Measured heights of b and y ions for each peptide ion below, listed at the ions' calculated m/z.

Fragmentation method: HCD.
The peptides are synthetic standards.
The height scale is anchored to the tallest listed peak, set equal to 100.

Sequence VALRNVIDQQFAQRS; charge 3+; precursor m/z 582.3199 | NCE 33
608.3151	100.00 y5;
461.2467	84.57 y4;
653.4093	65.77 b6;
766.4934	37.74 b7;
881.5203	36.77 b8;
736.3737	31.40 y6;
390.2096	27.20 y3;
554.3409	24.63 b5;
979.4592	17.86 y8;
171.1128	16.55 b2;
327.2083	14.67 b6^2+;
262.1510	13.33 y2;
1009.5789	13.22 b9;
864.4323	10.66 y7;
441.2638	10.10 b8^2+;
787.9235	8.97 y13^2+;
823.4421	6.70 y14^2+;
1137.6375	6.04 b10;
569.3224	5.60 b10^2+;
505.2931	5.57 b9^2+;
440.2980	5.32 b4;
304.6612	4.40 y5^2+;
277.6741	4.13 b5^2+;
383.7503	3.00 b7^2+;
731.3815	2.26 y12^2+;
1092.5432	1.49 y9;
642.8566	1.38 b11^2+;
106.0499	1.26 y1;
284.1969	1.14 b3;
368.6905	0.80 y6^2+;
432.7198	0.47 y7^2+;
820.4550	0.44 b14^2+

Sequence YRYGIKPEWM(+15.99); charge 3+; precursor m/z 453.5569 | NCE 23
597.3087	100.00 b9^2+;
166.0532	56.20 y1;
653.3406	41.11 b5;
504.2691	31.45 b8^2+;
598.3000	20.06 y9^2+;
578.2279	15.76 y4;
540.2565	15.16 b4;
706.3229	14.53 y5;
352.1326	11.63 y2;
781.4355	8.12 b6;
320.1717	7.76 b2;
391.2214	4.81 b6^2+;
439.7478	1.93 b7^2+;
483.2350	1.69 b3;
353.6651	1.57 y5^2+;
876.4284	1.11 y7;
327.1739	1.02 b5^2+;
819.4069	0.95 y6;
1007.5309	0.90 b8;
270.6319	0.74 b4^2+

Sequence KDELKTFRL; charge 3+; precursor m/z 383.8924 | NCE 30
536.3191	100.00 y4;
435.2714	44.21 y3;
511.2875	43.80 y8^2+;
664.4141	18.52 y5;
389.2527	11.82 y6^2+;
332.7107	11.62 y5^2+;
268.6632	8.27 y4^2+;
486.2558	6.66 b4;
288.2030	6.22 y2;
777.4981	6.12 y6;
244.1292	5.91 b2;
373.1718	5.86 b3;
453.7740	4.00 y7^2+;
614.3508	3.52 b5;
132.1019	2.34 y1;
358.2029	1.32 b6^2+;
218.1394	0.82 y3^2+

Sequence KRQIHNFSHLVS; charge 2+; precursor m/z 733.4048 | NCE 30
631.3492	100.00 b10^2+;
680.8835	83.01 b11^2+;
574.8073	43.07 b9^2+;
663.4049	6.56 b5;
924.5162	5.84 b7;
777.4478	4.45 b6;
1011.5483	4.14 b8;
526.3460	3.99 b4;
106.0499	3.96 y1;
455.2613	3.09 y4;
1148.6072	2.83 b9;
669.3573	2.73 y11^2+;
940.4636	2.34 y8;
285.2033	2.19 b2

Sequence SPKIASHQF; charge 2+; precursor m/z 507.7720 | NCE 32
721.3992	100.00 b7;
425.2325	95.36 b8^2+;
166.0863	84.33 y1;
185.0921	61.04 b2;
702.3569	58.94 y6;
464.2560	58.89 y8^2+;
415.7296	58.30 y7^2+;
589.2729	58.01 y5;
294.1448	52.44 y2;
830.4519	50.88 y7;
426.2711	40.26 b4;
313.1870	33.01 b3;
361.2032	31.84 b7^2+;
431.2037	21.28 y3

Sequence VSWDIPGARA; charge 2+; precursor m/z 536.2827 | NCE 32
471.2674	100.00 y5;
699.3784	31.18 y7;
584.3515	25.73 y6;
885.4577	16.31 y8;
972.4897	13.04 y9;
488.2140	12.51 b4;
187.1077	8.54 b2;
374.2146	3.05 y4;
236.1373	1.65 y5^2+;
601.2980	1.18 b5;
443.2325	1.07 y8^2+;
292.6794	0.81 y6^2+;
246.1561	0.70 y2;
373.1870	0.67 b3;
317.1932	0.32 y3;
755.3723	0.18 b7

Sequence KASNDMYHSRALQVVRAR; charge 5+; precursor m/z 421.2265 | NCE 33
485.9479	100.00 y12^3+;
431.5934	75.24 y11^3+;
175.1190	33.15 y1;
529.6281	32.96 y13^3+;
385.9072	23.22 y10^3+;
567.9704	20.40 y14^3+;
516.2413	18.66 b5;
605.9847	15.78 y15^3+;
634.9954	10.47 y16^3+;
456.7905	5.63 y8^2+;
578.3571	5.19 y10^2+;
246.1561	4.54 y2;
200.1394	4.05 b2;
646.8865	3.94 y11^2+;
401.2143	3.78 b4;
728.4182	3.35 y12^2+;
287.1714	2.65 b3;
647.2817	2.25 b6;
501.3256	2.01 y4;
300.7007	1.83 y5^2+;
356.8965	1.39 y9^3+;
793.9385	1.35 y13^2+

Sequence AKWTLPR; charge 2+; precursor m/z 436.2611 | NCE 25
672.3828	100.00 y5;
486.3035	27.49 y4;
200.1394	25.17 b2;
400.7425	12.12 y6^2+;
386.2187	6.88 b3;
385.2558	4.93 y3;
272.1717	4.03 y2;
175.1190	3.10 y1;
336.6950	1.81 y5^2+;
600.3504	1.21 b5;
800.4777	0.35 y6

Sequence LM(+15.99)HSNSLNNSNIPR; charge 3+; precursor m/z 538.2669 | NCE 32
814.4166	100.00 y7;
272.1717	91.02 y2;
586.3307	79.15 y5;
499.2987	77.69 y4;
700.3737	76.42 y6;
686.2927	75.10 b6;
385.2558	31.01 y3;
175.1190	25.34 y1;
343.6500	22.29 b6^2+;
799.3767	20.24 b7;
599.2606	15.16 b5;
913.4196	13.56 b8;
398.1856	10.17 b3;
485.2177	8.51 b4;
457.2134	7.75 b8^2+;
514.2349	6.23 b9^2+;
300.1339	6.13 b5^2+;
261.1267	4.06 b2;
400.1920	3.97 b7^2+;
1014.5327	3.80 y9;
750.3546	2.57 y13^2+;
1027.4625	2.41 b9;
676.8369	1.91 y12^2+;
407.7119	1.84 y7^2+;
927.5007	1.70 y8;
293.6690	1.50 y5^2+;
557.7509	1.49 b10^2+;
136.5895	0.75 y2^2+